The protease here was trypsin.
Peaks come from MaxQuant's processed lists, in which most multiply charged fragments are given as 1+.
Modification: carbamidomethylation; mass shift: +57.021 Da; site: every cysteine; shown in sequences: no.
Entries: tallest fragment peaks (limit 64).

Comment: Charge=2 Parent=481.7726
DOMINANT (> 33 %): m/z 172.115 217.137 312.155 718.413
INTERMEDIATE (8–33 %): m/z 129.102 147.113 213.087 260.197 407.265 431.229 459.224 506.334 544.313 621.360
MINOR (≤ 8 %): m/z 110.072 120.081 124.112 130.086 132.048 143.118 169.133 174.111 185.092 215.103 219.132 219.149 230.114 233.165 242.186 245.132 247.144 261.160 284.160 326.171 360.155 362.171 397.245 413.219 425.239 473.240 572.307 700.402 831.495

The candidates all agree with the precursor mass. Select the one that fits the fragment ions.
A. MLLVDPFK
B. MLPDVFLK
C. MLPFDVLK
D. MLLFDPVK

Option B: MLPDVFLK.

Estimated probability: 0.99
Annotated peaks: F immonium at 120.081; y1-H2O at 129.102; y1-NH3 at 130.086; y1 at 147.113; int(PD-CO) at 185.092; int(PD) at 213.087; int(DV) at 215.103; a2 at 217.137; int(VF-CO) at 219.149; int(FL-CO) at 233.165; y2-H2O at 242.186; b2 at 245.132; int(VF) at 247.144; y2 at 260.197; int(FL) at 261.160; int(PDV) at 312.155; int(LPD) at 326.171; int(DVF) at 362.171; y3 at 407.265; int(LPDV) at 425.239; int(PDVF) at 459.224; y4 at 506.334; int(PDVFL) at 572.307; y5 at 621.360; y6-H2O at 700.402; y6 at 718.413; y7 at 831.495